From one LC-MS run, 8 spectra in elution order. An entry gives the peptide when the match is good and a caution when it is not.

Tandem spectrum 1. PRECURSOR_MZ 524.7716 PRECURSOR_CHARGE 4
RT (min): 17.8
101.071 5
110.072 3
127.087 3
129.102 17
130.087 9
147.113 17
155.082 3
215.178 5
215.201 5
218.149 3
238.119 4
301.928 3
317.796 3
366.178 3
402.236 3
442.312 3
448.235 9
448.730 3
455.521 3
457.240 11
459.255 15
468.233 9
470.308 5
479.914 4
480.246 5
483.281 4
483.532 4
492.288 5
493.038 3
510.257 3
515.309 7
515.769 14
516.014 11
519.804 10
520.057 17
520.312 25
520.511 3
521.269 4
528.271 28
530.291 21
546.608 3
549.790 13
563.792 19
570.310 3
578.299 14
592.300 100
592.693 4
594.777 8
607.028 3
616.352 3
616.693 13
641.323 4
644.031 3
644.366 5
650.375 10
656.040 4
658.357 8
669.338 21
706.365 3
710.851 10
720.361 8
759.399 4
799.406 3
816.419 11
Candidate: RAQGRGEVGSGAGPGTQAGPSAK (99%)
Cleavages seen: 12 of 22
Observed mass: 2095.057 Da
Explained peaks: 101.071 -> Imm-Q, 127.087 -> internal-GP-CO, 129.102 -> y(1)-H2O+, 130.087 -> y(1)-NH3+, 147.113 -> y(1)+, 155.082 -> internal-GP, 218.149 -> y(2)+, 402.236 -> y(4)+, 448.235 -> y(10)-H2O++, 448.730 -> y(10)-NH3++, 457.240 -> y(10)++, 459.255 -> y(5)+, 480.246 -> b(16)+++, 520.511 -> prec-NH3++++, 521.269 -> y(12)++, 528.271 -> b(11)++, 530.291 -> y(6)+, 546.608 -> b(18)+++, 549.790 -> y(13)++, 563.792 -> b(12)++, 592.300 -> b(13)++, 641.323 -> y(7)-NH3+, 658.357 -> y(7)+, 669.338 -> b(15)++, 710.851 -> b(16)-H2O++, 759.399 -> y(8)+, 799.406 -> y(9)-NH3+, 816.419 -> y(9)+

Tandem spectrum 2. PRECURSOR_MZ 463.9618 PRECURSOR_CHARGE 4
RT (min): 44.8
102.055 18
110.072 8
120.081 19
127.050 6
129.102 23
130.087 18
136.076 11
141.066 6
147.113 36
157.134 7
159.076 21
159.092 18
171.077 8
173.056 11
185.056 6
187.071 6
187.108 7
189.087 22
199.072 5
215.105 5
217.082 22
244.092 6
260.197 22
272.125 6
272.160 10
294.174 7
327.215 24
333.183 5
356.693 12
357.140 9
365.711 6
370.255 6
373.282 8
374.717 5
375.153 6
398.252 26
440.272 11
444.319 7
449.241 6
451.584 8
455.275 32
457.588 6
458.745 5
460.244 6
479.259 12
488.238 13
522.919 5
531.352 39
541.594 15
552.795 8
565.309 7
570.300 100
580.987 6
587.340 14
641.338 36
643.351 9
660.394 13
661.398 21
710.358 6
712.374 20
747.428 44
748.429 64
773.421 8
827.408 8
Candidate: DDGCYRGEPSWFHRK (90%)
Cleavages seen: 6 of 14
Observed mass: 1851.818 Da
Explained peaks: 102.055 -> Imm-E, 110.072 -> Imm-H, 120.081 -> Imm-F, 129.102 -> y(1)-H2O+, 130.087 -> y(1)-NH3+, 136.076 -> Imm-Y, 147.113 -> y(1)+, 159.092 -> Imm-W, 294.174 -> y(4)++, 440.272 -> y(3)+, 479.259 -> y(7)++, 541.594 -> y(13)+++, 587.340 -> y(4)+, 641.338 -> y(10)-H2O++, 773.421 -> y(5)+
Likely co-fragmented peptide: RAVAGDASESALLK (3+, m/z 463.26): 260.197 -> y(2)+, 327.215 -> b(3)+, 373.282 -> y(3)+, 398.252 -> b(4)+, 444.319 -> y(4)+, 455.275 -> b(5)+, 531.352 -> y(5)+, 570.300 -> b(6)+, 660.394 -> y(6)+, 747.428 -> y(7)+

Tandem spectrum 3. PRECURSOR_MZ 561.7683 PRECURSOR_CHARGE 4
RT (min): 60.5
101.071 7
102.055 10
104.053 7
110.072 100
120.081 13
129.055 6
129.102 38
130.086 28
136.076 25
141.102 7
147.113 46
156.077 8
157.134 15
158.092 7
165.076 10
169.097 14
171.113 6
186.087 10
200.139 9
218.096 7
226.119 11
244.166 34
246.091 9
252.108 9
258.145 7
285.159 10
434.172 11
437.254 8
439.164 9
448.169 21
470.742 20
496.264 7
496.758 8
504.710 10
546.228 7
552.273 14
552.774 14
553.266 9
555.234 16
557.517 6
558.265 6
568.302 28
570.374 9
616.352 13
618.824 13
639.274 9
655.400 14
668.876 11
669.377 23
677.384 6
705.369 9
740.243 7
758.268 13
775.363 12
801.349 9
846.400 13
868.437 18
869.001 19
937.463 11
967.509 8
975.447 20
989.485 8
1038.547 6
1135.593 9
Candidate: HNNCMASHLTPAVYARLCDK (99%)
Cleavages seen: 10 of 19
Observed mass: 2243.044 Da
Explained peaks: 104.053 -> Imm-M, 110.072 -> Imm-H, 129.102 -> y(1)-H2O+, 130.086 -> y(1)-NH3+, 136.076 -> Imm-Y, 141.102 -> internal-PA-CO, 147.113 -> y(1)+, 169.097 -> internal-PA, 171.113 -> internal-AV, 252.108 -> b(2)+, 439.164 -> b(8)-H2O++, 448.169 -> b(8)++, 496.264 -> y(13)+++, 504.710 -> b(9)++, 546.228 -> b(10)-H2O++, 555.234 -> b(10)++, 557.517 -> prec-NH3++++, 568.302 -> y(10)++, 618.824 -> y(11)++, 639.274 -> b(12)++, 705.369 -> y(6)+, 758.268 -> b(7)+, 868.437 -> y(7)+, 967.509 -> y(8)+, 1038.547 -> y(9)+, 1135.593 -> y(10)+

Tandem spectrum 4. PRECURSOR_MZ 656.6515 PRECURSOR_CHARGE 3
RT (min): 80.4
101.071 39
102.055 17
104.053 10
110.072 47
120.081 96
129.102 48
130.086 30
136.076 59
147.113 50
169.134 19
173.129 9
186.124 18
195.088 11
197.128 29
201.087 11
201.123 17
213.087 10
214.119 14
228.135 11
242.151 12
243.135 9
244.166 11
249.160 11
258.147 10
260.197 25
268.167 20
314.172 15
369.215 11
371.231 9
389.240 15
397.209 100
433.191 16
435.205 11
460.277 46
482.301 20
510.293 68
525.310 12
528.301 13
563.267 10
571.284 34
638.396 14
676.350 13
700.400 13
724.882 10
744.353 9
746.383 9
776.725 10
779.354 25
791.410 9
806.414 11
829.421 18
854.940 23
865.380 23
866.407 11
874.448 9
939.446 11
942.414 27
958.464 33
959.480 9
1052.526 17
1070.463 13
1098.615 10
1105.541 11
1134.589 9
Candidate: VSQAAAELQQYCIQNACK (90%)
Cleavages seen: 7 of 17
Observed mass: 1966.933 Da
Explained peaks: 101.071 -> Imm-Q, 102.055 -> Imm-E, 129.102 -> y(1)-H2O+, 130.086 -> y(1)-NH3+, 136.076 -> Imm-Y, 147.113 -> y(1)+, 435.205 -> y(4)+, 563.267 -> y(5)+, 676.350 -> y(6)+, 779.354 -> y(7)+, 942.414 -> y(8)+, 1070.463 -> y(9)+

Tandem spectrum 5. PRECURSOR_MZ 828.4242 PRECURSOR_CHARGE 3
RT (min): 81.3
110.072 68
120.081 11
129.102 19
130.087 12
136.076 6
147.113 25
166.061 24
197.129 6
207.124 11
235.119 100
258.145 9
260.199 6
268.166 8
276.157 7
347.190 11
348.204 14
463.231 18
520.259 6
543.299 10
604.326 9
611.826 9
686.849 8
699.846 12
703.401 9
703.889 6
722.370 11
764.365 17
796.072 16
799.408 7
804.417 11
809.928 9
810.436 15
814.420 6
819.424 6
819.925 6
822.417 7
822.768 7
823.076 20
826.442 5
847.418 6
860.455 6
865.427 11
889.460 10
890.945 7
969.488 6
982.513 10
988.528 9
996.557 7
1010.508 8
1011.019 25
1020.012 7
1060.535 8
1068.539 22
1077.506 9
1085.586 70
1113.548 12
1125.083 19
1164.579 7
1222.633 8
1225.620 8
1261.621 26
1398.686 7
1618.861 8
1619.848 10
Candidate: PHINGPFTPDLAHPVADVGTVAEK isolated at M+1 (90%)
Cleavages seen: 16 of 23
Observed mass: 2482.251 Da (M+1 peak)
Explained peaks: 110.072 -> Imm-H, 120.081 -> Imm-F, 129.102 -> y(1)-H2O+, 130.087 -> y(1)-NH3+, 147.113 -> y(1)+, 197.129 -> internal-PV, 207.124 -> a(2)+, 235.119 -> b(2)+, 258.145 -> y(2)-H2O+, 268.166 -> internal-PVA, 276.157 -> y(2)+, 347.190 -> y(3)+, 348.204 -> b(3)+, 543.299 -> y(11)++, 604.326 -> y(6)+, 611.826 -> y(12)++, 703.401 -> y(7)+, 703.889 -> y(14)++, 809.928 -> y(16)++, 810.436 -> y(16)++ 13C, 822.417 -> prec-NH3+++, 847.418 -> b(8)-NH3+, 860.455 -> y(17)++, 889.460 -> y(9)+, 982.513 -> y(19)++, 988.528 -> y(10)+, 1010.508 -> b(20)-NH3++, 1011.019 -> y(20)++, 1068.539 -> b(21)++, 1085.586 -> y(11)+, 1222.633 -> y(12)+, 1618.861 -> y(16)+

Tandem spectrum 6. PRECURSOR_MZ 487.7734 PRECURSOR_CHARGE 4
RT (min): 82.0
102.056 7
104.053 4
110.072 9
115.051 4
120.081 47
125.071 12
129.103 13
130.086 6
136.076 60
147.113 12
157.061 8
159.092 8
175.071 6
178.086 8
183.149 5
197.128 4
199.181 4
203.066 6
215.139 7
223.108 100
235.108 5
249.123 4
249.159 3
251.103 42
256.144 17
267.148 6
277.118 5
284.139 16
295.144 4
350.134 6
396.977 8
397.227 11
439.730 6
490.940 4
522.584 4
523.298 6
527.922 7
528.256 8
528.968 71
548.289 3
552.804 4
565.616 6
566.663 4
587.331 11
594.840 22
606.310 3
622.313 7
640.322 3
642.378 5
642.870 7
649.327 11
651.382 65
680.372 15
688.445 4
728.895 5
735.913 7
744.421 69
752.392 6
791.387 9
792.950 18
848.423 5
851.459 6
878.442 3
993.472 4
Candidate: SYLPWLTERLTERGVK (90%)
Cleavages seen: 6 of 15
Observed mass: 1947.064 Da
Explained peaks: 102.056 -> Imm-E, 129.103 -> y(1)-H2O+, 130.086 -> y(1)-NH3+, 136.076 -> Imm-Y, 147.113 -> y(1)+, 159.092 -> Imm-W, 197.128 -> internal-LT-H2O, 215.139 -> internal-LT, 223.108 -> a(2)+, 251.103 -> b(2)+, 256.144 -> internal-PW-CO, 284.139 -> internal-PW, 396.977 -> y(13)++++, 397.227 -> internal-LPW, 528.968 -> y(13)+++, 566.663 -> y(14)+++, 594.840 -> y(10)++, 642.378 -> y(11)-H2O++, 642.870 -> y(11)-NH3++, 651.382 -> y(11)++, 735.913 -> y(12)-NH3++, 744.421 -> y(12)++, 792.950 -> y(13)++

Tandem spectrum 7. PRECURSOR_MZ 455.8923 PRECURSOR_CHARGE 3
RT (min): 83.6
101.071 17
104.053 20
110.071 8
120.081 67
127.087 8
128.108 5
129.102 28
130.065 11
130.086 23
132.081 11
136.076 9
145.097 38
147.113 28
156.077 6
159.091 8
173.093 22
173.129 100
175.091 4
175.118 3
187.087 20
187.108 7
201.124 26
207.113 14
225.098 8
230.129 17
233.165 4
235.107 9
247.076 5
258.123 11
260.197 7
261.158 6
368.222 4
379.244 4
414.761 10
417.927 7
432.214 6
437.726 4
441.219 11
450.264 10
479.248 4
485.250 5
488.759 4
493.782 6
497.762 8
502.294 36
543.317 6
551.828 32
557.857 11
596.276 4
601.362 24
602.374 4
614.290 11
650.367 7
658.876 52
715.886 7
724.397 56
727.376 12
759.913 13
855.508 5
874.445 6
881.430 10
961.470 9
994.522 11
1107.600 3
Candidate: AWNIEM[Oxidation]LPGYR (45%)
Observed mass: 1364.655 Da
Explained peaks: 104.053 -> Imm-M, 136.076 -> Imm-Y, 159.091 -> Imm-W, 175.118 -> y(1)+, 230.129 -> a(2)+, 258.123 -> b(2)+, 432.214 -> y(7)-H2O++, 441.219 -> y(7)++, 485.250 -> b(4)+, 488.759 -> y(8)-H2O++, 497.762 -> y(8)++, 596.276 -> b(5)-H2O+, 614.290 -> b(5)+, 881.430 -> y(7)+, 994.522 -> y(8)+

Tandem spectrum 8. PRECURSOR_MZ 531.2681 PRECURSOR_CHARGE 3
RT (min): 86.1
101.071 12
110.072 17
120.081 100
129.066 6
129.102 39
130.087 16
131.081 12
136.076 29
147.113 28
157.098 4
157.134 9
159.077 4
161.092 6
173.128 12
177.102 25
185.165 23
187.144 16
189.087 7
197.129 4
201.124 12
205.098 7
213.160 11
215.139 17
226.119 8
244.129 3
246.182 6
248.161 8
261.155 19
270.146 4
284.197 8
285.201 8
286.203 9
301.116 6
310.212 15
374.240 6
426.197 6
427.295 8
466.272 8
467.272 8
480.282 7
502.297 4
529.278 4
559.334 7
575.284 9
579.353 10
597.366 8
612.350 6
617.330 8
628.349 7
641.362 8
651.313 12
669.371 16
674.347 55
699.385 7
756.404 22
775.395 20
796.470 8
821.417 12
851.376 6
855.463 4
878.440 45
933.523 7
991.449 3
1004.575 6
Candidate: VIEQLGTPCPEFMK (90%)
Cleavages seen: 4 of 13
Observed mass: 1590.782 Da
Explained peaks: 101.071 -> Imm-Q, 120.081 -> Imm-F, 129.102 -> y(1)-H2O+, 130.087 -> y(1)-NH3+, 147.113 -> y(1)+, 185.165 -> a(2)+, 213.160 -> b(2)+, 426.197 -> y(7)++, 651.313 -> y(5)+, 851.376 -> y(7)+, 991.449 -> y(9)-H2O+
Likely co-fragmented peptide: DGRISVAGVTSGNVGYLAHAIHQVTK (5+, m/z 530.89): 248.161 -> y(2)+, 612.350 -> y(5)+, 756.404 -> b(8)+, 796.470 -> y(7)+, 855.463 -> b(9)+, 933.523 -> y(8)+

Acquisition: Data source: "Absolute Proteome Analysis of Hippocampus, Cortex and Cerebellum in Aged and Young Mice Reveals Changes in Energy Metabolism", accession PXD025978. Origin (species): Mus musculus. Conditions of this sample: strain: C57BL/10J; extract: SDS lysate, MED FASP LysC and trypsin digest. Digestion was done with trypsin. The instrument was Q Exactive HF, and the fragmentation method was HCD.